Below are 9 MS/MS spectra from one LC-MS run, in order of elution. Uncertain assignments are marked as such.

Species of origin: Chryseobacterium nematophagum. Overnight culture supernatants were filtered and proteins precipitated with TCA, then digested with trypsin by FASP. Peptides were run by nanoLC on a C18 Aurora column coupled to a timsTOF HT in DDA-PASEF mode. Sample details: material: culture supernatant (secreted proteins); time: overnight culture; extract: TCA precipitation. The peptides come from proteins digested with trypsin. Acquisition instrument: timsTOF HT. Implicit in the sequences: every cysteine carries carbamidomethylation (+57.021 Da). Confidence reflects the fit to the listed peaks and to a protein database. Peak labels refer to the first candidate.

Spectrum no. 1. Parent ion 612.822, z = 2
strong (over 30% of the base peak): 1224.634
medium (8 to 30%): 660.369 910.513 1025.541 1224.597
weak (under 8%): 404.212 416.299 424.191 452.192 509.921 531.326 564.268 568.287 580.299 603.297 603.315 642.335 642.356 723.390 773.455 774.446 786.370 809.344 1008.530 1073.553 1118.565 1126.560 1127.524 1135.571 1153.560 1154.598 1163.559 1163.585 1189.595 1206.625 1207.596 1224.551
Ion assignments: 416.299 y3 | 452.192 b4 | 531.326 y4 | 642.356 y5-H2O | 660.369 y5 | 773.455 y6 | 809.344 b7 | 910.513 y7 | 1025.541 y8 | 1224.634 precursor
Proposed peptide: AQDHIEDLKR, probability 99%
Mods: none | Elemental formula: C51H85N17O18 | Theoretical neutral mass: 1223.6258 Da | Residues the ladder does not order: A1-Q2, L8-R10

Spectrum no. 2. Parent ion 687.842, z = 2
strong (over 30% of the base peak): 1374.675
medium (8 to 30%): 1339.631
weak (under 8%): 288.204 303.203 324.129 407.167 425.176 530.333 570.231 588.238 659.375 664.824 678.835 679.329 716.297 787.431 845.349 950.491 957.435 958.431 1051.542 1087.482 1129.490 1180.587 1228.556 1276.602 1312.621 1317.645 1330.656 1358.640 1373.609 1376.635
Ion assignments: 303.203 y3 | 324.129 b3 | 407.167 b4-H2O | 425.176 b4 | 530.333 y5 | 570.231 b5-H2O | 588.238 b5 | 659.375 y6 | 678.835 precursor-H2O++ | 679.329 precursor-NH3++ | 716.297 b6 | 787.431 y7 | 845.349 b7 | 950.491 y8 | 958.431 b8 | 1051.542 y9 | 1129.490 b10 | 1180.587 y10 | 1228.556 b11 | 1317.645 y11
Proposed peptide: GHETYQEINGVK, probability 99%
Mods: none | Elemental formula: C59H91N17O21 | Theoretical neutral mass: 1373.6575 Da | Residues the ladder does not order: none

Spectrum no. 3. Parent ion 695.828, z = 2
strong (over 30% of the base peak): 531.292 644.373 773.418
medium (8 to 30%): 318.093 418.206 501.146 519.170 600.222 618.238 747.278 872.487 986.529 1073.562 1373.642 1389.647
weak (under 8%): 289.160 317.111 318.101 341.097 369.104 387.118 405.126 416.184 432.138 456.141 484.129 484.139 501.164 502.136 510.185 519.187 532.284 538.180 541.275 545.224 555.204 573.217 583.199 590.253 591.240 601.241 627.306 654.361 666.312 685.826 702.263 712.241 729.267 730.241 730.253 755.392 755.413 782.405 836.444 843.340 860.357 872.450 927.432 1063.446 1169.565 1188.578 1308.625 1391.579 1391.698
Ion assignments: 289.160 y2 | 317.111 internal DSN | 318.093 b3 | 387.118 b4-H2O | 405.126 b4 | 418.206 y3 | 432.138 internal DDSN | 501.164 b5-H2O | 519.170 b5 | 531.292 y4 | 600.222 b6-H2O | 618.238 b6 | 644.373 y5 | 729.267 b7-H2O | 730.253 b7-NH3 | 747.278 b7 | 755.413 y6-H2O | 773.418 y6 | 843.340 b8-NH3 | 860.357 b8 | 872.487 y7 | 986.529 y8 | 1073.562 y9 | 1188.578 y10
Proposed peptide: SDDSNVEIIENR, probability 99%
Mods: none | Elemental formula: C55H91N17O25 | Theoretical neutral mass: 1389.6372 Da | Residues the ladder does not order: S1-D2, N11-R12

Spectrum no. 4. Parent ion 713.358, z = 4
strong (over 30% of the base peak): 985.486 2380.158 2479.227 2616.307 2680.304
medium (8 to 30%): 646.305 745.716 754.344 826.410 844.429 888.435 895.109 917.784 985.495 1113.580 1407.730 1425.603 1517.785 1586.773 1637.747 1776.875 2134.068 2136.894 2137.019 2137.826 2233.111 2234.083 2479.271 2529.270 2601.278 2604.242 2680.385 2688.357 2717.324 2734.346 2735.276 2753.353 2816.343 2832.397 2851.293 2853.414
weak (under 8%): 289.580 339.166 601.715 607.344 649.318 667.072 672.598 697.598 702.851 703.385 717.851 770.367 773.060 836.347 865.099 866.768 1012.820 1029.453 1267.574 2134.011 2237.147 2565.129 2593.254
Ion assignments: 646.305 y5 | 865.099 y22+++ | 888.435 y7 | 917.784 y24+++ | 985.486 y8 | 1113.580 y9 | 2134.068 y18 | 2233.111 y19 | 2380.158 y20 | 2479.227 y21 | 2529.270 y22-CH4SO | 2593.254 y22 | 2616.307 y23-CH4SO | 2680.304 y23 | 2734.346 y24-NH3
Proposed peptide: VASNVM(ox)VDRPDGGFYLKPEIGYHNR, probability 90%
Mods: oxidation on M6 | Elemental formula: C126H192N36O38S | Theoretical neutral mass: 2849.3919 Da | Residues the ladder does not order: D8-L16, E19-I20, G21-R25

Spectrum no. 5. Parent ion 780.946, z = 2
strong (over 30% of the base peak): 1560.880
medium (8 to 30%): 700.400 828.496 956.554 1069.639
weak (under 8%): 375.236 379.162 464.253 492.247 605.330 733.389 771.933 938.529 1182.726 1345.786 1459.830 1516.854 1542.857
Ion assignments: 375.236 y3 | 379.162 b3 | 464.253 a4 | 492.247 b4 | 605.330 b5 | 700.400 y6 | 733.389 b6 | 771.933 precursor-H2O++ | 828.496 y7 | 956.554 y8 | 1069.639 y9 | 1182.726 y10 | 1345.786 y11 | 1459.830 y12 | 1560.880 precursor
Proposed peptide: TNYILQKPLDLSR, probability 99%
Mods: none | Elemental formula: C70H117N19O21 | Theoretical neutral mass: 1559.8671 Da | Residues the ladder does not order: P8-D10, L11-R13

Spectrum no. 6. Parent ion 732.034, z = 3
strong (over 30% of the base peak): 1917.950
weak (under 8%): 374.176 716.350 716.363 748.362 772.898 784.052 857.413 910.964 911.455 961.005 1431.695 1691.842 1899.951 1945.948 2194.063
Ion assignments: 716.350 y11++ | 772.898 y12++ | 910.964 y14++ | 1431.695 y11 | 1691.842 y13 | 1899.951 y15-H2O | 1917.950 y15
Proposed peptide: YLPEFIALRDQYDFFTR, probability 90%
Mods: none | Elemental formula: C105H148N24O28 | Theoretical neutral mass: 2193.0895 Da | Residues the ladder does not order: Y1-L2, A7-R17

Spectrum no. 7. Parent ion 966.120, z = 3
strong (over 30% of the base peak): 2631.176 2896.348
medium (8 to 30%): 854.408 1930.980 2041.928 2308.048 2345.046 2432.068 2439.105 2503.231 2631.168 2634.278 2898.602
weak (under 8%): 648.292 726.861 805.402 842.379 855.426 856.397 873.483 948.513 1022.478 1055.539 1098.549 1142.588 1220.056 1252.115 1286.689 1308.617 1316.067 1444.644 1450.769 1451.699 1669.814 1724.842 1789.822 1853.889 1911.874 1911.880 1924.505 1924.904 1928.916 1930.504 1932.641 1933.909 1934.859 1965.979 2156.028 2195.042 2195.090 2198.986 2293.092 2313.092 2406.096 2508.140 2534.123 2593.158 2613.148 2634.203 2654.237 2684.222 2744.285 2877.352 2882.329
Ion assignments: 726.861 y13++ | 854.408 b7 | 855.426 y8 | 1055.539 y10 | 1142.588 y11 | 1252.115 y22++ | 1308.617 y23-H2O++ | 1444.644 b12 | 2041.928 b17 | 2156.028 y19 | 2293.092 y20 | 2308.048 b19 | 2503.231 y22 | 2634.278 y23 | 2896.348 precursor
Proposed peptide: MMMPIHIPNYTDFYSSIEHATNVGK, probability 90%
Mods: none | Elemental formula: C129H194N32O38S3 | Theoretical neutral mass: 2895.3394 Da | Residues the ladder does not order: P4-I5, P8-D12, F13-Y14, S16-I17, E18-H19, A20-K25

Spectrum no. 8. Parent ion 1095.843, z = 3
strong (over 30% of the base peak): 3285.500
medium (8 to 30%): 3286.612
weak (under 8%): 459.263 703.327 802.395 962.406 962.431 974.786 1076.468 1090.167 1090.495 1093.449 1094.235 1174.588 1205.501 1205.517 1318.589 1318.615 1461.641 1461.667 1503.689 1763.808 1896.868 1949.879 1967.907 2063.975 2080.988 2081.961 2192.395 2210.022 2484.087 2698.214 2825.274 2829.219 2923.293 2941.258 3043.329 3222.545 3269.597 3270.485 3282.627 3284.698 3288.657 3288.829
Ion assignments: 459.263 y4 | 703.327 y6 | 802.395 y7 | 962.431 y8 | 1076.468 y9 | 1090.167 precursor-NH3+++ | 1090.495 precursor-NH3+++ iso1 | 1205.517 y10 | 1318.589 y11 | 1461.667 y25++ | 1503.689 y13 | 1896.868 b16 | 1949.879 b17-H2O | 1967.907 b17 | 2063.975 b18-NH3 | 2080.988 b18 | 2210.022 b19 | 2484.087 b21 | 2698.214 b23 | 2825.274 y24 | 2923.293 b25-H2O | 2941.258 b25 | 3285.500 precursor
Proposed peptide: YSIPFFM(ox)HPVSEMSLNALENCVDENTPK, probability 45%; alternatively YSIPFFMHPVSEM(ox)SLNALENCVDENTPK, probability 40%

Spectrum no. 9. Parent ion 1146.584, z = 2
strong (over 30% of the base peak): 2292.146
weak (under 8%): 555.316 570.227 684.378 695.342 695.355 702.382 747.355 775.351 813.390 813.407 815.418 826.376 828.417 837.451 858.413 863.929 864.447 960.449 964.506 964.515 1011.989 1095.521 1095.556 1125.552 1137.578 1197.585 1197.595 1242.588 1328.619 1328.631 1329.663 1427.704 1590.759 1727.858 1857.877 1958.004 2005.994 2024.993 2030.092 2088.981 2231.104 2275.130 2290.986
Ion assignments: 555.316 b6 | 684.378 b7-H2O | 695.355 y5 | 702.382 b7 | 858.413 y6 | 964.515 b9 | 1011.989 y16++ | 1095.556 b10 | 1137.578 precursor-H2O++ | 1197.595 y9 | 1328.631 y10 | 1427.704 y11 | 1590.759 y12 | 2292.146 precursor
Proposed peptide: VGLPTSFYVMPELYYTHFK, probability 90%
Mods: none | Elemental formula: C112H158N22O28S | Theoretical neutral mass: 2291.1337 Da | Residues the ladder does not order: V1-L3, P4-S6, P11-L13, Y15-K19